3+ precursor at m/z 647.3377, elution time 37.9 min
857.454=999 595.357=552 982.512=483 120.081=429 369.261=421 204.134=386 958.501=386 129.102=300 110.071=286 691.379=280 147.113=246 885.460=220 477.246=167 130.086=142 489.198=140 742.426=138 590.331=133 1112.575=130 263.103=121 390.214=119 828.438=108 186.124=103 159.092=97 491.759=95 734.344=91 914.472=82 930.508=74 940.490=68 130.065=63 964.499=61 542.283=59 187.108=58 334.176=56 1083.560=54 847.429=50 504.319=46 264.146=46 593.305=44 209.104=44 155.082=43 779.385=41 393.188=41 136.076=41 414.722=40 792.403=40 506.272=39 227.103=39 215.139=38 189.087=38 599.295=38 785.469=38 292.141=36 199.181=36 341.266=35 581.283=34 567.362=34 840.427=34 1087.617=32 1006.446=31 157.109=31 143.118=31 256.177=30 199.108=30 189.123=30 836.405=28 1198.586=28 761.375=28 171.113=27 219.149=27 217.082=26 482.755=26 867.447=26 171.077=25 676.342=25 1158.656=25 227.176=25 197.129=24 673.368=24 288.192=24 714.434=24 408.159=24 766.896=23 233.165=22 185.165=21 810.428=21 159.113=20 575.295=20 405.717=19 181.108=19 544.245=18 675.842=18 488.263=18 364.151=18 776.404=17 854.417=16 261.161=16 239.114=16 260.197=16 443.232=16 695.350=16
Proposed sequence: RVLPEFDTPGHTLSWGK 0.99
Modified residues: none
Theoretical neutral mass: 1938.9952 Da
Error: -2.0 ppm
Share of listed intensity explained: 85%
Backbone bonds with an ion: 14 of 16
Order taken from the database: R1-V2, P4-E5
Peak labels:
* 147.113 = y1+ +K
* 204.134 = y2+ +G
* 390.214 = y3+ +W
* 477.246 = y4+ +S
* 590.331 = y5+ +L
* 691.379 = y6+ +T
* 828.438 = y7+ +H
* 414.722 = y7++
* 885.460 = y8+ +G
* 443.232 = y8++
* 982.512 = y9+ +P
* 491.759 = y9++
* 1083.560 = y10+ +T
* 542.283 = y10++
* 1198.586 = y11+ +D
* 256.177 = b2+ +RV
* 369.261 = b3+ +L
* 595.357 = b5+ +PE
* 742.426 = b6+ +F
* 857.454 = b7+ +D
* 958.501 = b8+ +T
* 1112.575 = b10+ +PG
* 675.842 = b12++ +HT
* 129.102 = y1-H2O+
* 130.086 = y1-NH3+
* 186.124 = y2-H2O+
* 187.108 = y2-NH3+
* 673.368 = y6-H2O+
* 810.428 = y7-H2O+
* 405.717 = y7-H2O++
* 867.447 = y8-H2O+
* 964.499 = y9-H2O+
* 482.755 = y9-H2O++
* 120.081 = b2-NH3++
* 840.427 = b7-NH3+
* 940.490 = b8-H2O+
* 766.896 = b14-H2O++
* 341.266 = a3+
* 567.362 = a5+
* 714.434 = a6+
* 930.508 = a8+
* 155.082 = int PG
* 171.113 = int TP-CO
* 189.087 = int DT-CO
* 197.129 = int TL-H2O
* 199.108 = int TP
* 215.139 = int TL
* 217.082 = int DT
* 227.103 = int PE
* 239.114 = int HT
* 263.103 = int FD
* 292.141 = int PGH
* 364.151 = int FDT
* 393.188 = int TPGH
* 489.198 = int PEFD
* 506.272 = int PGHTL
* 593.305 = int PGHTLS
* 110.071 = immonium H
* 159.092 = immonium W
* 676.342 = b12++ iso1

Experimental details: Origin (species): Homo sapiens. Recorded for this sample: clinical group: histologically normal; time: adult; material: B cells; extract: basic reversed-phase peptide fractionation; method: basic reversed-phase fractionation, LTQ Orbitrap Velos; fraction: 12. Fragmentation technique: HCD.